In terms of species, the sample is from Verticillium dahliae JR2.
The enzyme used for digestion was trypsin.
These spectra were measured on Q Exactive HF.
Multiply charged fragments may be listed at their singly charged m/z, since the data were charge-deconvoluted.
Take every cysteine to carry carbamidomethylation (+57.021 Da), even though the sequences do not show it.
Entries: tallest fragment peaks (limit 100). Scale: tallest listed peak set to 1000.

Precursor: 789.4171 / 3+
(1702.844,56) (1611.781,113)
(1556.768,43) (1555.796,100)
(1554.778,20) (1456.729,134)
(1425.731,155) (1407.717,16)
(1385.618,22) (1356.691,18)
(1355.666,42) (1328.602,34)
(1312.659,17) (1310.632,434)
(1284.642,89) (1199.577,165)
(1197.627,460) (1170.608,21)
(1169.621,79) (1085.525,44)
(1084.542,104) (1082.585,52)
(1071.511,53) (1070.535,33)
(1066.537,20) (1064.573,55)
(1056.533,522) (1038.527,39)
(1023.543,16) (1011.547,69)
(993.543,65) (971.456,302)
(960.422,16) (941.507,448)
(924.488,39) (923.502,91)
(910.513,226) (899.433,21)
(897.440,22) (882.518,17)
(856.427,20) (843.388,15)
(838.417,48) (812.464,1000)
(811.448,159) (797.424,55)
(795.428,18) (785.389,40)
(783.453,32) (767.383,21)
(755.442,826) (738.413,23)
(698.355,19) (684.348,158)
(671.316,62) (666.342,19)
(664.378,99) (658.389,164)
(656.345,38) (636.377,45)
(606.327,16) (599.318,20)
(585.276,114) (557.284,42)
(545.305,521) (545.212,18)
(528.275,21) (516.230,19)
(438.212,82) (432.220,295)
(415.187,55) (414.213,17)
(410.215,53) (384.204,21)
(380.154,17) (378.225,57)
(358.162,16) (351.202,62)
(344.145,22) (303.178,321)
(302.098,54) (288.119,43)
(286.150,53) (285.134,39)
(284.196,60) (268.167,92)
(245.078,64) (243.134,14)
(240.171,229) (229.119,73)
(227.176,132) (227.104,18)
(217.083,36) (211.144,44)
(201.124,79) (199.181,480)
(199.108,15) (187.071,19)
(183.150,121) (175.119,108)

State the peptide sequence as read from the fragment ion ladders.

Precursor at m/z 789.4171 and 3+, hence neutral mass 2365.229 Da.

In the y series, reading runs from the C-terminus and begins at water plus a proton (19.018):
y1 175.119: +156.101 = R
y2 303.178: +128.059 = Q
y3 432.220: +129.042 = E
y4 545.305: +113.085 = L/I
y5 658.389: +113.084 = L/I
y6 755.442: +97.053 = P
y7 812.464: +57.022 = G
y8 941.507: +129.043 = E
y9 1056.533: +115.026 = D
y10 1169.621: +113.088 = L/I
y11 1284.642: +115.021 = D
y13 1456.729: +172.087 = possibly A + T (order not shown)
y14 1555.796: +99.067 = V
Step from the last y ion to MH+: 810.44 = a gap, not read here

Starting from a proton (1.007), the b series reads from the N-terminus:
b2 227.176: +226.169 = a gap consistent with L/I + L/I
b3 284.196: +57.020 = G
b(n) 664.378: +380.182 = a gap, not read here
b(n) 811.448: +147.070 = F
b(n) 910.513: +99.065 = V
b(n) 1197.627: +287.114 = possibly T + W (order not shown)
b(n) 1425.731: +228.104 = possibly D + L/I, or E + V, or M + P, or N + N (order not shown)
b(n) 1554.778: +129.047 = E

Combined: [226.169 Da]G[380.182 Da]FV[172.087 Da]DLDEGPLLEQR. These steps give only the mass of each gap. Mass does not tell L from I, so L stands for either.

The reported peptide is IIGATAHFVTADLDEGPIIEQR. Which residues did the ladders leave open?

- II: calculated 226.168, observed 226.169
- ATAH: calculated 380.181, observed 380.182
- TA: calculated 172.085, observed 172.087
The peptide's calculated mass is 2365.228 Da.

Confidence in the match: confident
Peak labels: y1+ = 175.119; y2+ = 303.178; y3+ = 432.220; y4+ = 545.305; y5+ = 658.389; y6+ = 755.442; y6++ = 378.225; y7+ = 812.464; y8+ = 941.507; y9+ = 1056.533; y10+ = 1169.621; y11+ = 1284.642; y13+ = 1456.729; y14+ = 1555.796; y20++ = 1070.535; b2+ = 227.176; b3+ = 284.196; b7+ = 664.378; b8+ = 811.448; b9+ = 910.513; b12+ = 1197.627; b12++ = 599.318; b14+ = 1425.731; b15+ = 1554.778; y2-NH3+ = 286.150; y3-H2O+ = 414.213; y4-NH3+ = 528.275; y6-NH3+ = 738.413; y8-H2O+ = 923.502; y8-NH3+ = 924.488; y9-H2O+ = 1038.527; b10-H2O+ = 993.543; b14-H2O+ = 1407.717; a2+ = 199.181; a8+ = 783.453; a9+ = 882.518; internal PI-CO = 183.150; internal AD = 187.071; internal VT = 201.124; internal PI = 211.144; internal DE-CO = 217.083; internal DL = 229.119; internal IE = 243.134; internal DE = 245.078; internal GPI = 268.167; internal HF = 285.134; internal TAD = 288.119; internal DEG = 302.098; internal DLD = 344.145; internal LDE = 358.162; internal HFV = 384.204